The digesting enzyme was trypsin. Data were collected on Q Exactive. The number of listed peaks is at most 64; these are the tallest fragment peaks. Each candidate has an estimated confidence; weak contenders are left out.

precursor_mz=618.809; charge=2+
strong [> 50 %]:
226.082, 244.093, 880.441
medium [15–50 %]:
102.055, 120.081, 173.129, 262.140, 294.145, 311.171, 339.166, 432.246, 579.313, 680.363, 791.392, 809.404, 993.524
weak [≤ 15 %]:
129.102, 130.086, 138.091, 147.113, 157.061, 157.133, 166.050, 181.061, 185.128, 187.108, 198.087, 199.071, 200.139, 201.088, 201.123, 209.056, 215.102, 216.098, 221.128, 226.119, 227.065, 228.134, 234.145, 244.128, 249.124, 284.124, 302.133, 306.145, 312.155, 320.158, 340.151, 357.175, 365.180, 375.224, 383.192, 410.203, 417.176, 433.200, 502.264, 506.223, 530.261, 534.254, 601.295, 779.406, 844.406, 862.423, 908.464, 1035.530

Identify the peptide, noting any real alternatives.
{"ENIAETFGLDK": "near certain, 99%"}

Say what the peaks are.
147.113 y1; 262.140 y2; 375.224 y3; 432.246 y4; 579.313 y5; 680.363 y6; 809.404 y7; 880.441 y8; 993.524 y9; 244.093 b2; 357.175 b3; 129.102 y1-H2O; 130.086 y1-NH3; 244.128 y2-H2O; 791.392 y7-H2O; 862.423 y8-H2O; 226.082 b2-H2O; 227.065 b2-NH3; 339.166 b3-H2O; 340.151 b3-NH3; 410.203 b4-H2O; 102.055 a1; 216.098 a2; 157.133 internal-IA-CO; 185.128 internal-IA; 200.139 internal-NI-CO; 201.088 internal-AE; 221.128 internal-TF-CO; 228.134 internal-NI; 249.124 internal-TF; 284.124 internal-AET-H2O; 302.133 internal-AET; 306.145 internal-TFG; 120.081 immonium F

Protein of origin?
Putative NAD(P)H nitroreductase YdgI (ydgI, P96707), residues 166 to 176.

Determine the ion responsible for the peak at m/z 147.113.
m/z 147.113, ion y1, the last residue (K), charge 1+.

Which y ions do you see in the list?
y1, y2, y3, y4, y5, y6, y7, y8 and y9.